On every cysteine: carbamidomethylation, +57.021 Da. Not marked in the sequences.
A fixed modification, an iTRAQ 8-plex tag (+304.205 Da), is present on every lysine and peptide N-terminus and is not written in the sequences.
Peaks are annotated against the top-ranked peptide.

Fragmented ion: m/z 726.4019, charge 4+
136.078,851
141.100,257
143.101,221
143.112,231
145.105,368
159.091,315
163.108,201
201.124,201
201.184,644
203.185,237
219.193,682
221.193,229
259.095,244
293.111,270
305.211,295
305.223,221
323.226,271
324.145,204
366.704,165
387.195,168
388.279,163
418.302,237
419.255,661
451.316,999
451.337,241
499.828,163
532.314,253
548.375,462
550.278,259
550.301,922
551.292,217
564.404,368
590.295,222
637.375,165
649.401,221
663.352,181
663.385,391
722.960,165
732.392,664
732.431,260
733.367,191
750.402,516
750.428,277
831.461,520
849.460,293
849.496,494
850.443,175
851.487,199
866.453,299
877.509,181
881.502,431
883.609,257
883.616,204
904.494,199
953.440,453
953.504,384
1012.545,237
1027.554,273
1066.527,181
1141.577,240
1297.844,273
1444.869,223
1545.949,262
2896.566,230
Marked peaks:
451.316: y1 +K
883.616: y2 +K
499.828: y3^2+ +D
1297.844: y6 +SLV
722.960: y7^2+ +F
1545.949: y8 +T
881.502: y10^2+ +TD
1027.554: y12^2+ +YE
419.255: b1 +N
550.301: b2 +M
663.385: b3 +I
750.402: b4 +S
849.496: b5 +V
1012.545: b6 +Y
1141.577: b7 +E
732.392: b4-H2O
831.461: b5-H2O
201.124: internal IS
293.111: internal YE
136.078: immonium Y
305.211: tag ion
Interpretation: NMISVYETDTFSLVDKK, probability 99%
PTMs: only the fixed ones
Chemical formula: C109[13C]21H212N29[15N]3O39S
Share of listed intensity explained: 44%
Bonds covered: 13 of 16
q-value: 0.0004

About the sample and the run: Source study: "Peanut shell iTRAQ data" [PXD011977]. This one is from Arachis hypogaea. The sample: run type: fraction series; material: shell; extract: high-pH reversed-phase peptide fraction; itraq channels: mixed treatment conditions. Proteins were digested with trypsin. Source instrument: TripleTOF 5600.